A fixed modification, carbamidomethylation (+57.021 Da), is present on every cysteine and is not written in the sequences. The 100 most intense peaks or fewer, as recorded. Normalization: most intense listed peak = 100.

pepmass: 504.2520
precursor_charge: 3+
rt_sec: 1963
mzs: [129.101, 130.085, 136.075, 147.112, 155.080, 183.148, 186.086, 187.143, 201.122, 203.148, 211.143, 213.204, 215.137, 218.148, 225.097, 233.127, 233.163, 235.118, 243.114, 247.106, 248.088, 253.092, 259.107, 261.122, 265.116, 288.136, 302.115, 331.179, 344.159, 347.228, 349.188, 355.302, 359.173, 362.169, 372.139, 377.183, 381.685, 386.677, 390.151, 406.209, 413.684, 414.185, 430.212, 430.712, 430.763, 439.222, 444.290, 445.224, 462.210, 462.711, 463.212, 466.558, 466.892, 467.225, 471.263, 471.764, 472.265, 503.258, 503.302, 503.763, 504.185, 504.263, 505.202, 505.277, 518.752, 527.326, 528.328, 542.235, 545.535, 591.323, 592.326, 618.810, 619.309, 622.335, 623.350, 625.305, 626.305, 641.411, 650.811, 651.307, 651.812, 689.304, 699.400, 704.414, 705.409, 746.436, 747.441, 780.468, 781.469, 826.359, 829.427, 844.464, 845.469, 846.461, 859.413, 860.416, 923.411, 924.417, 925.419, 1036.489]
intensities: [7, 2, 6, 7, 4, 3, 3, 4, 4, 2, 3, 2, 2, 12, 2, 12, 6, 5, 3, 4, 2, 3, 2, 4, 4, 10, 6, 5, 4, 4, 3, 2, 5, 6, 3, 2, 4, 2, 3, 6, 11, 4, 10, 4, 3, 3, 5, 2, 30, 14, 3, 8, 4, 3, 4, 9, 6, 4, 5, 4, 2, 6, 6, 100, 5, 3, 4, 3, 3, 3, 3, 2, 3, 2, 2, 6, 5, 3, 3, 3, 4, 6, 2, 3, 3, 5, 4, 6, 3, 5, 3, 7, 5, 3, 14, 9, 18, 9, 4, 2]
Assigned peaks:
ion	m/z
y4	542.24
y5 +F	689.30
y6 +H	826.36
y6^2+	413.68
y7 +P	923.41
y7^2+	462.21
y8 +L	1036.49
y8^2+	518.75
y10^2+ +YT	650.81
y11^3+ +P	466.56
b2 +LP	211.14
y5-64	625.31
y6-64^2+	381.69
y7-64	859.41
y7-64^2+	430.21
y10-64^2+	618.81
a2	183.15
int. PYT-18	344.16
int. PYT	362.17
Y immonium	136.08
y6^2+ 13C	414.19
y7-64^2+ 13C	430.71
y7^2+ 13C	462.71
y7^2+ 13C2	463.21
y11^3+ 13C	466.89
y11^3+ 13C2	467.23
y10-64^2+ 13C	619.31
y5-64 13C	626.31
y10^2+ 13C	651.31
y10^2+ 13C2	651.81
y7-64 13C	860.42
y7 13C	924.42
y7 13C2	925.42
Candidate: LPYTLPHFM[Oxidation]GYR (0.99)
Modifications: oxidation on M9
Matched intensity: 37%
Bonds covered: 7 of 11
Source protein: Candidate beta-xylosidase/alpha-L-arabinofuranosidase Glycoside hydrolase family 43 (Fjoh_3875, A5FD31)
Protein's organism: Flavobacterium johnsoniae
Observed mass: 1509.734 Da

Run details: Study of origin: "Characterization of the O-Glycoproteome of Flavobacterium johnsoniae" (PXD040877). The biological source of the sample is Flavobacterium johnsoniae UW101. Sample details: strain: UW101; material: soluble fraction; extract: SDS-PAGE gel bands, trypsin digest. Digestion protease: trypsin. Measured on Orbitrap Fusion Lumos.